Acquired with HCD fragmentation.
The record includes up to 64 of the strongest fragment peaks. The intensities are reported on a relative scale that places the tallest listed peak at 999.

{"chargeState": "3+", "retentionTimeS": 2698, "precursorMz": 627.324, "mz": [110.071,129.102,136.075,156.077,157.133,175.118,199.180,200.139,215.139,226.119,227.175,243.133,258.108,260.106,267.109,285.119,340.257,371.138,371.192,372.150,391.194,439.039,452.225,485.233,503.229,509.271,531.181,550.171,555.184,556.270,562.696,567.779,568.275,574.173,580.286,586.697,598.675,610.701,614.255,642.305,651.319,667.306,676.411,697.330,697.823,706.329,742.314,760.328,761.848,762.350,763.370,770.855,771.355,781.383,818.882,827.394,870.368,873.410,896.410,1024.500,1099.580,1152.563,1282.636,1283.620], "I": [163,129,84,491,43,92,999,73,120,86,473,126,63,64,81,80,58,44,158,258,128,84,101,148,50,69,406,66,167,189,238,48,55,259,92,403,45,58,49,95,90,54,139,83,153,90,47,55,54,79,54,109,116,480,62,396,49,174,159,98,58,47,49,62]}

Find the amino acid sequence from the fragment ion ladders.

The 3+ precursor at m/z 627.324 corresponds to a neutral mass of 1878.950 Da.

y ladder (C-terminus first), start = water + proton (19.018):
y1 156.077: +137.059 = H
y2 285.119: +129.042 = E
y3 372.150: +87.031 = S
y4 485.233: +113.083 = L/I
y5 556.270: +71.037 = A
y7 781.383: +225.113 = perhaps P + Q (order unknown)
y8 896.410: +115.027 = D
y9 1024.500: +128.090 = K
y10 1152.563: +128.063 = Q
Interval from the last y ion to the full peptide (MH+): 727.39 = a stretch that the mass alone does not identify

Starting from a proton (1.007), the b series reads from the N-terminus:
b2 227.175: +226.168 = maybe L/I + L/I
b3 340.257: +113.082 = L/I
b 1099.580: +759.323 = a stretch that the mass alone does not identify

From b 340.257, y 1152.563 and the neutral mass: 388.14 = a stretch that the mass alone does not identify

That gives {226.168}L{388.14}QKD{225.113}ALSEH; these steps do not settle the rest. Leu and Ile weigh the same, so both are written L.

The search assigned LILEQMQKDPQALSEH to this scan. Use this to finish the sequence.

The gap of 226.168 is LI, calculated 226.168.
The gap of 388.14 is EQM, calculated 388.142.
The gap of 225.113 is PQ, calculated 225.111.
Total: 1878.951 Da calculated, 1878.950 Da from the precursor.

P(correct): 99%
Fragment annotation:
| m/z | ion |
|---|---|
| 110.071 | H immonium |
| 156.077 | y1 |
| 199.180 | a2 |
| 215.139 | internal LE-CO |
| 226.119 | internal PQ |
| 227.175 | b2 |
| 243.133 | internal LE |
| 258.108 | internal EQ |
| 260.106 | internal QM |
| 267.109 | y2-H2O |
| 285.119 | y2 |
| 340.257 | b3 |
| 371.192 | internal LEQ |
| 372.150 | y3 |
| 391.194 | y7++ |
| 485.233 | y4 |
| 503.229 | internal MQKD |
| 556.270 | y5 |
| 567.779 | y10-H2O++ |
| 568.275 | y10-NH3++ |
| 642.305 | y11++ |
| 667.306 | y6-NH3 |
| 697.330 | y12-H2O++ |
| 697.823 | y12-NH3++ |
| 706.329 | y12++ |
| 761.848 | y13-H2O++ |
| 762.350 | y13-H2O++ M+1 |
| 763.370 | y7-H2O |
| 770.855 | y13++ |
| 771.355 | y13++ M+1 |
| 781.383 | y7 |
| 818.882 | y14-NH3++ |
| 827.394 | y14++ |
| 896.410 | y8 |
| 1024.500 | y9 |
| 1099.580 | b9 |
| 1152.563 | y10 |